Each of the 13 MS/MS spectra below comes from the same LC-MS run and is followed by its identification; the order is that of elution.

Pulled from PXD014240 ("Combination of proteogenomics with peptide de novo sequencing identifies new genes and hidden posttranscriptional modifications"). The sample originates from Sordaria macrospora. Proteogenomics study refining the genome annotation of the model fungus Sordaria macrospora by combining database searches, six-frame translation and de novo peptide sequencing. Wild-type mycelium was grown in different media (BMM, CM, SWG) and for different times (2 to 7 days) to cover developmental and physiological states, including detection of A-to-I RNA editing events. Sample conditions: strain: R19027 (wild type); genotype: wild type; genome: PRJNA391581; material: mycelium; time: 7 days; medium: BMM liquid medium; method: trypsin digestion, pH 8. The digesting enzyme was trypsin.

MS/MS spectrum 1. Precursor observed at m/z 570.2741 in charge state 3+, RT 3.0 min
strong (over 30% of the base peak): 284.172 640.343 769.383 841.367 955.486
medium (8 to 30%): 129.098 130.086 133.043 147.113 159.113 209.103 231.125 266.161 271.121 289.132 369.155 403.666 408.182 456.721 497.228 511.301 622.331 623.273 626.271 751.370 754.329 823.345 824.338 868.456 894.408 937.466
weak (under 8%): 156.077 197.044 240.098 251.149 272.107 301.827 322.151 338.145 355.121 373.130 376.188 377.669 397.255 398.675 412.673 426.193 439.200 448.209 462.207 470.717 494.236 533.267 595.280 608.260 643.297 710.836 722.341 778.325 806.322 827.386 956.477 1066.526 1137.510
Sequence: C[Carbamidomethyl]KHAEQSVEENLHK
Estimated probability: 0.99
Error: +0.4 ppm | Bonds covered: 12 of 13 | Species: Sordaria macrospora
Matched peaks: y1 +K at 147.113, y2 +H at 284.172, y3 +L at 397.255, y4 +N at 511.301, y5 +E at 640.343, y6 +E at 769.383, y7 +V at 868.456, y8 +S at 955.486, y12++ at 710.836, b2 +C[Carbamidomethyl]K at 289.132, b3 +H at 426.193, b4 +A at 497.228, b5 +E at 626.271, b6 +Q at 754.329, b6++ at 377.669, b7 +S at 841.367, b8++ +V at 470.717, y1-NH3 at 130.086, y2-H2O at 266.161, y5-H2O at 622.331, y6-H2O at 751.370, y6-H2O++ at 376.188, y8-H2O at 937.466, y9-NH3 at 1066.526, y9-H2O++ at 533.267, b2-H2O at 271.121, b2-NH3 at 272.107, b3-H2O at 408.182, b5-H2O at 608.260, b6-NH3++ at 369.155, b7-H2O at 823.345, b7-NH3 at 824.338, b7-NH3++ at 412.673, b8-NH3++ at 462.207, a1 at 133.043, internal-HA at 209.103, internal-LH at 251.149, internal-HAE at 338.145, internal-ENLH at 494.236

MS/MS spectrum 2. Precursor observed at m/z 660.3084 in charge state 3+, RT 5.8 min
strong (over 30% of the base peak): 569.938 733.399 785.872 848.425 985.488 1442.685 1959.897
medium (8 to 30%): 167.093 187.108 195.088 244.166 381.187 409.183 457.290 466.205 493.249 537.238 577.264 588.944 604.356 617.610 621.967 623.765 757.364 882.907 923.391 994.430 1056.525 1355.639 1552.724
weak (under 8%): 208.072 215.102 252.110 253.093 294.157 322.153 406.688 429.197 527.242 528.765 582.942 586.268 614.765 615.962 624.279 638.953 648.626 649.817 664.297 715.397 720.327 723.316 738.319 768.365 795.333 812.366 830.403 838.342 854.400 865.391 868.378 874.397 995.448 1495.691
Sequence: DVGHGASGGGQAHDEFGRPK
Estimated probability: 0.99
Error: -0.4 ppm | Bonds covered: 17 of 19 | Species: Sordaria macrospora
Matched peaks: y2 +PK at 244.166, y4 +GR at 457.290, y5 +F at 604.356, y6 +E at 733.399, y7 +D at 848.425, y8 +H at 985.488, y8++ at 493.249, y9 +A at 1056.525, y9++ at 528.765, y12++ +GGQ at 649.817, y13 +G at 1355.639, y14 +S at 1442.685, y15++ +A at 757.364, y16++ +G at 785.872, y17++ +H at 854.400, y17+++ at 569.938, y18++ +G at 882.907, y18+++ at 588.944, y19+++ +V at 621.967, b2 +DV at 215.102, b4 +GH at 409.183, b5 +G at 466.205, b6 +A at 537.238, b7 +S at 624.279, b9 +GG at 738.319, b10 +G at 795.333, b11 +Q at 923.391, b12 +A at 994.430, b14++ +HD at 623.765, b18++ at 868.378, y6-H2O at 715.397, y7-H2O at 830.403, y15-H2O at 1495.691, y16-H2O at 1552.724, y18-NH3++ at 874.397, b14-H2O++ at 614.765, a2 at 187.108, a4 at 381.187, internal-GH-CO at 167.093, internal-GH at 195.088, internal-GHG at 252.110, internal-HD at 253.093, internal-VGH at 294.157

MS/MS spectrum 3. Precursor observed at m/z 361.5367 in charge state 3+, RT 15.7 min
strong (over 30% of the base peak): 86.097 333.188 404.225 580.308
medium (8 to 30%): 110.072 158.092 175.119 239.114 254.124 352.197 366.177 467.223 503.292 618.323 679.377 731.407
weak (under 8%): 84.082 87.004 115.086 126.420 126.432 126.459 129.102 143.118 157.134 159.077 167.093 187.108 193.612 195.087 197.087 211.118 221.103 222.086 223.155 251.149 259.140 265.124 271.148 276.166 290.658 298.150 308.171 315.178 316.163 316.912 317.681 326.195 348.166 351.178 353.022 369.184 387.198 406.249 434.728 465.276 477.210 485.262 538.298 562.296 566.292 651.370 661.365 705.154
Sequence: LTHLDVAGTR
Estimated probability: 0.99
Error: +0.2 ppm | Bonds covered: 8 of 9 | Species: Sordaria macrospora
Matched peaks: y1 +R at 175.119, y2 +T at 276.166, y3 +G at 333.188, y4 +A at 404.225, y5 +V at 503.292, y6 +D at 618.323, y7 +L at 731.407, y9++ +TH at 485.262, b3 +LTH at 352.197, b4 +L at 465.276, b5 +D at 580.308, b5++ at 290.658, b6 +V at 679.377, y1-NH3 at 158.092, y2-NH3 at 259.140, y3-H2O at 315.178, y3-NH3 at 316.163, y4-NH3 at 387.198, y4-H2O++ at 193.612, b5-H2O at 562.296, b6-H2O at 661.365, internal-GT at 159.077, internal-TH-CO at 211.118, internal-TH-H2O at 221.103, internal-HL-CO at 223.155, internal-TH at 239.114, internal-HL at 251.149, internal-HLD at 366.177, internal-THLD at 467.223, L/I immonium at 86.097, H immonium at 110.072

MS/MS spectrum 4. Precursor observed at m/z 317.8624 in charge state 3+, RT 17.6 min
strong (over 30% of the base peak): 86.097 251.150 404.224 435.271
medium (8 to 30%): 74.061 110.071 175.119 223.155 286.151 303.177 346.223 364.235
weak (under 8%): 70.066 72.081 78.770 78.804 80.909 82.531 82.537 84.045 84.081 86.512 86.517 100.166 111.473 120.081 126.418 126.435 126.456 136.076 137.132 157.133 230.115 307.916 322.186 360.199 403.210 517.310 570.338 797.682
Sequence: HLIAITQR
Estimated probability: 0.99
Error: -0.8 ppm | Bonds covered: 6 of 7 | Species: Sordaria macrospora
Matched peaks: y1 +R at 175.119, y2 +Q at 303.177, y3 +T at 404.224, y4 +I at 517.310, b2 +HL at 251.150, b3 +I at 364.235, b4 +A at 435.271, y2-NH3 at 286.151, y5-H2O at 570.338, b3-H2O at 346.223, a2 at 223.155, internal-TQ at 230.115, T immonium at 74.061, Q-NH3 immonium at 84.045, L/I immonium at 86.097, H immonium at 110.071

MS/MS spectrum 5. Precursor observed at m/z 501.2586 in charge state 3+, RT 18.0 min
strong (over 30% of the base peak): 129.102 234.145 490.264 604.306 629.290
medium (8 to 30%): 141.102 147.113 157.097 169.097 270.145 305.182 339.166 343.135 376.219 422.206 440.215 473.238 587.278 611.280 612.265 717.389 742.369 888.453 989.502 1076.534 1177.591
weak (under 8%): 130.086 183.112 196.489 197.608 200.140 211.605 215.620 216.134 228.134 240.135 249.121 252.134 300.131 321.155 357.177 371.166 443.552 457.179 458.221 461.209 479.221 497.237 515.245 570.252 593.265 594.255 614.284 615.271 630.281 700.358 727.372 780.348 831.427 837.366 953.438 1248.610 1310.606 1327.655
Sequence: GVPATSTGNLNNAASK
Estimated probability: 0.99
Error: +0.5 ppm | Bonds covered: 14 of 15 | Species: Sordaria macrospora
Matched peaks: y1 +K at 147.113, y2 +S at 234.145, y3 +A at 305.182, y4 +A at 376.219, y5 +N at 490.264, y6 +N at 604.306, y7 +L at 717.389, y8 +N at 831.427, y9 +G at 888.453, y10 +T at 989.502, y11 +S at 1076.534, y12 +T at 1177.591, y13 +A at 1248.610, b2 +GV at 157.097, y1-NH3 at 130.086, y2-H2O at 216.134, y5-NH3 at 473.238, y6-NH3 at 587.278, y7-NH3 at 700.358, y14-H2O at 1327.655, a2 at 129.102, internal-PA-CO at 141.102, internal-PA at 169.097, internal-NL-CO at 200.140, internal-NL at 228.134, internal-PAT-H2O at 252.134, internal-PAT at 270.145, internal-NNA at 300.131, internal-PATS at 357.177, internal-NNAA at 371.166, internal-PATSTG at 515.245

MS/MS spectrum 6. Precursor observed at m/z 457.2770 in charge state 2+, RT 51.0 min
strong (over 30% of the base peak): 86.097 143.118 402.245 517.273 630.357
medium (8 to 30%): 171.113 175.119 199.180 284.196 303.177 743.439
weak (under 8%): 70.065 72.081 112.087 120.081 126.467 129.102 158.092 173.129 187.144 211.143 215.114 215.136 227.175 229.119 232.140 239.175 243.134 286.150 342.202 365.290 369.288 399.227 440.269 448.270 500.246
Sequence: GLLLDVAGR
Estimated probability: 0.99
Error: +0.2 ppm | Bonds covered: 7 of 8 | Species: Sordaria macrospora
Matched peaks: y1 +R at 175.119, y2 +G at 232.140, y3 +A at 303.177, y4 +V at 402.245, y5 +D at 517.273, y6 +L at 630.357, y7 +L at 743.439, b2 +GL at 171.113, b3 +L at 284.196, y1-NH3 at 158.092, y2-NH3 at 215.114, y3-NH3 at 286.150, y5-NH3 at 500.246, a2 at 143.118, precursor-H2O++ at 448.270, internal-LL-CO at 199.180, internal-LL at 227.175, internal-LD at 229.119, internal-LLD at 342.202, internal-LDVA at 399.227, V immonium at 72.081, L/I immonium at 86.097, R-NH3 immonium at 112.087

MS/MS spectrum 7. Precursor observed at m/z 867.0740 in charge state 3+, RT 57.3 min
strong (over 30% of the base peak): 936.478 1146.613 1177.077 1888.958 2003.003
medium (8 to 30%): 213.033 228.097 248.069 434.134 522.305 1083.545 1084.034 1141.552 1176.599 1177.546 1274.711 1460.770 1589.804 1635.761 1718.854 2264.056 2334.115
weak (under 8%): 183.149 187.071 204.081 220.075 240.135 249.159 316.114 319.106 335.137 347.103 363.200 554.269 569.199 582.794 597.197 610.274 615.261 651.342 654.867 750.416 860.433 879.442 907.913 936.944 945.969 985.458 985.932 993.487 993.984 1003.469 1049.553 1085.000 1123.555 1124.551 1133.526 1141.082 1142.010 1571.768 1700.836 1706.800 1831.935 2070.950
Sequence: SC[Carbamidomethyl]ADYNGLEEGEKPIGEVEFTVR
Estimated probability: 0.99
Error: +3.6 ppm | Bonds covered: 17 of 22 | Species: Sordaria macrospora
Matched peaks: y4 at 522.305, y5 +E at 651.342, y6 +V at 750.416, y7 +E at 879.442, y8 +G at 936.478, y9 +I at 1049.553, y10 +P at 1146.613, y11 +K at 1274.711, y13 +GE at 1460.770, y14 +E at 1589.804, y15 +E at 1718.854, y16 +L at 1831.935, y17 +G at 1888.958, y18 +N at 2003.003, y19++ +Y at 1083.545, b2 +SC[Carbamidomethyl] at 248.069, b3 +A at 319.106, b4 +D at 434.134, b5 +Y at 597.197, y15-H2O at 1700.836, y18-NH3++ at 993.487, y20-NH3 at 2264.056, y21-H2O at 2334.115, a2 at 220.075, a5 at 569.199, internal-AD at 187.071, internal-EEG at 316.114, internal-YNG at 335.137, internal-C[Carbamidomethyl]AD at 347.103

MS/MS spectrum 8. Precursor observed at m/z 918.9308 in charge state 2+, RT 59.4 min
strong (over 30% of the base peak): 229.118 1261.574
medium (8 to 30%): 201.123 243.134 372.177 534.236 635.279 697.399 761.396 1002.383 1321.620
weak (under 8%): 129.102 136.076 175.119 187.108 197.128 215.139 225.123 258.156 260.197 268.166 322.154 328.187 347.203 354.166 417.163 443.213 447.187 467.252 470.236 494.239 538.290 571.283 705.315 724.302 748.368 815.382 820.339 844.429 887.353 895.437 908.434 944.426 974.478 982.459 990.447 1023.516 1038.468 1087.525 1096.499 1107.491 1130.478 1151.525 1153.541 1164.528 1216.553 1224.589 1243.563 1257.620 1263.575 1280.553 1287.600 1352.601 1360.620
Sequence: VSVDDPAGNSFITPDM[Oxidation]R
Estimated probability: 0.90
Error: +6.0 ppm | Bonds covered: 12 of 16 | Species: Sordaria macrospora
Matched peaks: y1 +R at 175.119, y2 +M[Oxidation] at 322.154, y4 +PD at 534.236, y5 +T at 635.279, y6 +I at 748.368, y7 +F at 895.437, y8 +S at 982.459, y9 +N at 1096.499, y10 +G at 1153.541, y11 +A at 1224.589, y12 +P at 1321.620, b2 +VS at 187.108, y2-CH4SO at 258.156, y4-CH4SO at 470.236, y5-CH4SO at 571.283, y12-CH4SO at 1257.620, b3-H2O at 268.166

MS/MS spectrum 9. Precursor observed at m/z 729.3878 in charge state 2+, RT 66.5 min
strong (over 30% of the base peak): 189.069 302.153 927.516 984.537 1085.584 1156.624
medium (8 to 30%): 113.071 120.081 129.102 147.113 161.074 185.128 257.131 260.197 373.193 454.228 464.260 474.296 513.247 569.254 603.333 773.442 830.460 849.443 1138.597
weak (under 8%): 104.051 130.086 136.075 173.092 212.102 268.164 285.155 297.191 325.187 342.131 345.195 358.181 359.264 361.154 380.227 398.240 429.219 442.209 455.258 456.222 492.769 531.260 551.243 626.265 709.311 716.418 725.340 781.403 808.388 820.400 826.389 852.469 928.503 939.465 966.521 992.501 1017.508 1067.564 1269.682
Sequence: GMLATGPGGLEDVLK
Estimated probability: 0.99
Error: +1.0 ppm | Bonds covered: 13 of 14 | Species: Sordaria macrospora
Matched peaks: y1 +K at 147.113, y2 +L at 260.197, y3 +V at 359.264, y4 +D at 474.296, y5 +E at 603.333, y6 +L at 716.418, y7 +G at 773.442, y8 +G at 830.460, y9 +P at 927.516, y9++ at 464.260, y10 +G at 984.537, y10++ at 492.769, y11 +T at 1085.584, y12 +A at 1156.624, b2 +GM at 189.069, b3 +L at 302.153, b4 +A at 373.193, b6 +TG at 531.260, y1-H2O at 129.102, y1-NH3 at 130.086, y9-H2O++ at 455.258, y10-H2O at 966.521, y11-H2O at 1067.564, y12-H2O at 1138.597, b5-H2O at 456.222, b6-H2O at 513.247, a2 at 161.074, a4 at 345.195, internal-AT at 173.092, internal-LA at 185.128, internal-GPG at 212.102, internal-PGGL at 325.187, internal-PGGLE at 454.228, internal-PGGLED at 569.254, M immonium at 104.051

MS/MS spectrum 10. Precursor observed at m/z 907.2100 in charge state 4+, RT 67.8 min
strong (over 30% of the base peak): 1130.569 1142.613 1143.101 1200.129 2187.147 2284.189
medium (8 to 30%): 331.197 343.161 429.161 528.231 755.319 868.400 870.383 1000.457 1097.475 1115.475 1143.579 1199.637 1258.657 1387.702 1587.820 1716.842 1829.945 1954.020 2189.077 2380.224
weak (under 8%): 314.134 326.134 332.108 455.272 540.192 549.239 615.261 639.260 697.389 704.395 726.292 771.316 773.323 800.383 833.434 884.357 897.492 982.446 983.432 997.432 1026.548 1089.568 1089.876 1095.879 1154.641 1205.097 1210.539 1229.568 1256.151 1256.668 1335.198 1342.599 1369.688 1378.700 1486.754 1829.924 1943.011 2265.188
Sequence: NVEPSEDVSGTINPPFILETVEKPAEEGTSKPSK
Estimated probability: 0.99
Error: +1.7 ppm | Bonds covered: 19 of 33 | Species: Sordaria macrospora
Matched peaks: y3 +PSK at 331.197, y7 at 704.395, y8 +E at 833.434, y11 +PAE at 1130.569, y12 +K at 1258.657, y13 +E at 1387.702, y14 +V at 1486.754, y15 +T at 1587.820, y16 +E at 1716.842, y17 +L at 1829.945, y18 +I at 1943.011, y20 +PF at 2187.147, y21 +P at 2284.189, y21++ at 1142.613, y22++ +N at 1199.637, y23++ +I at 1256.151, y25++ +GT at 1335.198, y26++ +S at 1378.700, b3 +NVE at 343.161, b7 at 771.316, b8 +V at 870.383, b11 +SGT at 1115.475, b13 +IN at 1342.599, y13-H2O at 1369.688, y22-H2O at 2380.224, b3-NH3 at 326.134, b6-NH3 at 639.260, b11-H2O at 1097.475, b12-H2O at 1210.539, internal-EPS at 314.134, internal-SED at 332.108, internal-PSED at 429.161, internal-PSEDV at 528.231, internal-PSEDVS at 615.261, internal-PPFILE at 697.389, y22++ 13C at 1200.129

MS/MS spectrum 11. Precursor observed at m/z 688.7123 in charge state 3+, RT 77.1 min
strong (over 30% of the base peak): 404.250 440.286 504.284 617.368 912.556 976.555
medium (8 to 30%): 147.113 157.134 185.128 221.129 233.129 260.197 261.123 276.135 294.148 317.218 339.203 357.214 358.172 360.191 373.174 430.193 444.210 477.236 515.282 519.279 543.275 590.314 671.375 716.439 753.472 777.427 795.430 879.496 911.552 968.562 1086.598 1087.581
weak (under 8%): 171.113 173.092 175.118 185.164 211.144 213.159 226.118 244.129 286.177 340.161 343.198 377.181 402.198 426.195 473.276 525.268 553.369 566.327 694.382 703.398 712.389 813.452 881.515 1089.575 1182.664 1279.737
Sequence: IATAVGAQTFQPYVLPLM[Oxidation]K
Estimated probability: 0.99
Error: +1.2 ppm | Bonds covered: 12 of 18 | Species: Sordaria macrospora
Matched peaks: y1 +K at 147.113, y2 +M[Oxidation] at 294.148, y4 +PL at 504.284, y5 +L at 617.368, y6 +V at 716.439, y7 +Y at 879.496, y8 +P at 976.555, b2 +IA at 185.128, b3 +T at 286.177, b4 +A at 357.214, b8 at 712.389, b9 +T at 813.452, y2-H2O at 276.135, y4-CH4SO at 440.286, y4-NH3++ at 244.129, y5-CH4SO at 553.369, y8-CH4SO at 912.556, y9-NH3 at 1087.581, b4-H2O at 339.203, b7-H2O at 566.327, b8-H2O at 694.382, b9-H2O at 795.430, a2 at 157.134, internal-AV at 171.113, internal-AT at 173.092, internal-VL-CO at 185.164, internal-LP at 211.144, internal-VL at 213.159, internal-QP at 226.118, internal-PY-CO at 233.129, internal-PY at 261.123, internal-ATAV at 343.198, internal-GAQT at 358.172, internal-PYV at 360.191, internal-QTF at 377.181, internal-PYVL at 473.276

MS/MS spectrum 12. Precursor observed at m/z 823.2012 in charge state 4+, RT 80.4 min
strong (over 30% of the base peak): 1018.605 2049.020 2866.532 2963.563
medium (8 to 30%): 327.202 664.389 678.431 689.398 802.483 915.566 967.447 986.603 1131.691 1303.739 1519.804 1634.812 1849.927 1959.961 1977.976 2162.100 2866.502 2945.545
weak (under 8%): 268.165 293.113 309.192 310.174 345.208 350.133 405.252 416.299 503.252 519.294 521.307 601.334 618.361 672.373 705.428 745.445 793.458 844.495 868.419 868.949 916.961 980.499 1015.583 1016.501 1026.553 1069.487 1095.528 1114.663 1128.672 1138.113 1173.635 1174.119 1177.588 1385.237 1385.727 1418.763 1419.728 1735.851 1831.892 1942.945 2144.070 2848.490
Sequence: NVLPPPLNVALIAQNTDTDGDIPKDYVLKR
Estimated probability: 0.99
Error: +1.2 ppm | Bonds covered: 19 of 29 | Species: Sordaria macrospora
Matched peaks: y3 +LKR at 416.299, y5 +YV at 678.431, y6 +D at 793.458, y8 +PK at 1018.605, y9 +I at 1131.691, y11 +GD at 1303.739, y12 +D at 1418.763, y13 +T at 1519.804, y14 +D at 1634.812, y16 +NT at 1849.927, y17 +Q at 1977.976, y18 +A at 2049.020, y19 +I at 2162.100, y20++ +L at 1138.113, y21++ +A at 1173.635, y25++ at 1385.237, y26 +P at 2866.532, y27 +P at 2963.563, b3 +NVL at 327.202, b5 +PP at 521.307, b6 +P at 618.361, b10 at 1015.583, b11 +L at 1128.672, y9-NH3 at 1114.663, y16-H2O at 1831.892, y16-NH3++ at 916.961, y17-H2O at 1959.961, y17-H2O++ at 980.499, y18-NH3++ at 1016.501, y19-H2O at 2144.070, y26-H2O at 2848.490, y27-H2O at 2945.545, b3-H2O at 309.192, b3-NH3 at 310.174, b6-NH3 at 601.334, internal-LPPP at 405.252, internal-PPPLN at 519.294, y25++ 13C at 1385.727

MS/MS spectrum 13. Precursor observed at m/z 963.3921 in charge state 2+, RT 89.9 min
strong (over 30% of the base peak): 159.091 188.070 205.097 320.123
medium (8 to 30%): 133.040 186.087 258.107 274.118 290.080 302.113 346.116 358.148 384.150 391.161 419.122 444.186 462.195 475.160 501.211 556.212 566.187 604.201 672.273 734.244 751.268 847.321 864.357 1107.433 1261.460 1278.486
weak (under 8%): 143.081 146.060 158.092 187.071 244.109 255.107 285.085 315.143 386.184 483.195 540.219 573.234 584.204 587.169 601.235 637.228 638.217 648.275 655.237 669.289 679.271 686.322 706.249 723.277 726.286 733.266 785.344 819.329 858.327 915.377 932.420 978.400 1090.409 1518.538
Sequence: NAC[Carbamidomethyl]EEFLNENGWAADW
Estimated probability: 0.99
Error: +0.5 ppm | Bonds covered: 13 of 15 | Species: Sordaria macrospora
Matched peaks: y1 +W at 205.097, y2 +D at 320.123, y3 +A at 391.161, y4 +A at 462.195, y5 +W at 648.275, y7 +NG at 819.329, b2 +NA at 186.087, b3 +C[Carbamidomethyl] at 346.116, b4 +E at 475.160, b5 +E at 604.201, b6 +F at 751.268, b7 +L at 864.357, b8 +N at 978.400, b9 +E at 1107.433, y2-H2O at 302.113, y4-H2O at 444.186, b5-NH3 at 587.169, b6-H2O at 733.266, b6-NH3 at 734.244, b7-NH3 at 847.321, b9-NH3 at 1090.409, b11-NH3 at 1261.460, a2 at 158.092, a6 at 723.277, internal-AA at 143.081, internal-AD at 187.071, internal-GW at 244.109, internal-AAD at 258.107, internal-C[Carbamidomethyl]E at 290.080, internal-GWA at 315.143, internal-NGW at 358.148, internal-GWAA at 386.184, internal-C[Carbamidomethyl]EE at 419.122, internal-C[Carbamidomethyl]EEF at 566.187, W immonium at 159.091